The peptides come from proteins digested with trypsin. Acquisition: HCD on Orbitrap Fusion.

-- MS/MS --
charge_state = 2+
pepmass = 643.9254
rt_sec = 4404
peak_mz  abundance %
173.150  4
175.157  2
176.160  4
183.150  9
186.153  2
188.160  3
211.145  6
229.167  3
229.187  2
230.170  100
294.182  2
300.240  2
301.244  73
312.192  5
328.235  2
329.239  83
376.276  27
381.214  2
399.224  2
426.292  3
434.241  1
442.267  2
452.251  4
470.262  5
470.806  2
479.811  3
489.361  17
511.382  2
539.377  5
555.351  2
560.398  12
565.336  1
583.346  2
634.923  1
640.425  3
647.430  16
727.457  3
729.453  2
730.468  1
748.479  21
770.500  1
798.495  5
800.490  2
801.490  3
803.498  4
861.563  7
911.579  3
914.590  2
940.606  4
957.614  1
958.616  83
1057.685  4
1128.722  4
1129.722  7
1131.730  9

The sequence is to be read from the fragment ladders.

From precursor m/z 643.9254 and charge 2+, the neutral mass comes to 1285.836 Da.

y series, read from the C-terminus, beginning at water plus a proton (19.018):
y1 376.276: +357.258 = K(+229.16)
y2 489.361: +113.085 = L/I
y3 560.398: +71.037 = A
y4 647.430: +87.032 = S
y5 748.479: +101.049 = T
y6 861.563: +113.084 = L/I
y7 958.616: +97.053 = P
Spacing between the final y ion and MH+: 328.23 = V with the terminal +229.16

Reading the b ions from the N-terminus, with a proton (1.007) as the start:
b1 329.239: +328.232 = V with the terminal +229.16
b2 426.292: +97.053 = P
b3 539.377: +113.085 = L/I
b4 640.425: +101.048 = T
b5 727.457: +87.032 = S
b6 798.495: +71.038 = A
b7 911.579: +113.084 = L/I
Beyond the last b ion, up to the whole peptide (MH+, less water): 357.25 = K(+229.16)

Match = (+229.16)-VPLTSALK(+229.16), mass (calc.) = 1285.838 Da. The steps do not tell L from I, so the letters chosen there are not shown by the ladders.

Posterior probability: 0.99
Identified fragments:
- 376.276: y1
- 489.361: y2
- 560.398: y3
- 647.430: y4
- 748.479: y5
- 861.563: y6
- 958.616: y7
- 479.811: y7^2
- 329.239: b1
- 426.292: b2
- 539.377: b3
- 640.425: b4
- 727.457: b5
- 798.495: b6
- 911.579: b7
- 730.468: y5-H2O
- 940.606: y7-H2O
- 470.806: y7-H2O^2
- 301.244: a1
- 511.382: a3
- 770.500: a6
- 634.923: precursor-H2O^2
- 183.150: internal PL-CO
- 211.145: internal PL
- 294.182: internal PLT-H2O
- 312.192: internal PLT
- 399.224: internal PLTS
- 470.262: internal PLTSA
- 583.346: internal PLTSAL
- 230.170: cleaved tag